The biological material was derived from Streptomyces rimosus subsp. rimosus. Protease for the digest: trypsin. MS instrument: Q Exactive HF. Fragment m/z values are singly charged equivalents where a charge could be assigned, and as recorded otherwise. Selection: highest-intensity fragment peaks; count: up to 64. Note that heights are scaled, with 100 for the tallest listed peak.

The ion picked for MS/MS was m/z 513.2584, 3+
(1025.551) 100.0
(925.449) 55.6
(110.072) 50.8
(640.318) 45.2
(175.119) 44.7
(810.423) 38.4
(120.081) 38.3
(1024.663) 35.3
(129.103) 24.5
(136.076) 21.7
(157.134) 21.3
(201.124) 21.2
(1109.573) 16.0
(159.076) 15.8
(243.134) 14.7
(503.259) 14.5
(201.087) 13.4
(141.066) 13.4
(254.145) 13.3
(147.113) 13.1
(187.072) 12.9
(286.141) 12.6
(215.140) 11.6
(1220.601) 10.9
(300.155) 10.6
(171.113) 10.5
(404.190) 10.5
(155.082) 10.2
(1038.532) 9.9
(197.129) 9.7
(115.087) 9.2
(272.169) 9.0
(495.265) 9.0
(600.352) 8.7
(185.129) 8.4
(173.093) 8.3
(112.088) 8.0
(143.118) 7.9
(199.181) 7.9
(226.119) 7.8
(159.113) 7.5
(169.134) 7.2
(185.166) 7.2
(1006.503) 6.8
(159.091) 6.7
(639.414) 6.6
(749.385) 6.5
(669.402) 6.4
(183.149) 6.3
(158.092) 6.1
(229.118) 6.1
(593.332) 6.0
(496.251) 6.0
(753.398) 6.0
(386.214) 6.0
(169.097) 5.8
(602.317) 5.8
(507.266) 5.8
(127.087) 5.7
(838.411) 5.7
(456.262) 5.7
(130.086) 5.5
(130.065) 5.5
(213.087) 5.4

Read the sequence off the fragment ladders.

Since the precursor at m/z 513.2584 has charge 3+, its neutral mass is 1536.753 Da.

y ladder, read from the C-terminal end, beginning with water plus a proton (19.018):
y1 175.119: +156.101 = R
y3 404.190: +229.071 = a gap that fits D + N (order open)
y4 503.259: +99.069 = V
y5 640.318: +137.059 = H
y6 753.398: +113.080 = L/I
y7 810.423: +57.025 = G
y8 925.449: +115.026 = D
y9 1038.532: +113.083 = L/I
y10 1109.573: +71.041 = A
Taking the last y ion from MH+ leaves 428.19 = a gap, not read here

b ladder (N-terminus first), start = proton (1.007):
b? 187.072: +186.065 = a gap that fits W, or A + D, or E + G (order open)
b? 300.155: +113.083 = L/I

Given the precursor mass, the b ion at 300.155 and the y ion at 1109.573 break bonds that are 129.04 apart: E

What the steps support is (186.065 Da)LEALDGLHV(229.071 Da)R; they leave the rest open. Leu and Ile weigh the same, so both are written L.

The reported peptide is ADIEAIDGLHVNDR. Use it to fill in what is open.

The gap of 186.065 is AD, calculated 186.064.
The gap of 229.071 is ND, calculated 229.070.
The peptide's calculated mass is 1536.753 Da.

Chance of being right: 0.99
Explained peaks: 110.072 Imm-H; 112.088 Imm-R-17; 158.092 y1-17; 159.076 a2; 175.119 y1; 187.072 b2; 286.141 internal-IDG; 300.155 b3; 404.190 y3; 503.259 y4; 640.318 y5; 753.398 y6; 810.423 y7; 925.449 y8; 1038.532 y9; 1109.573 y10; 1220.601 y11-18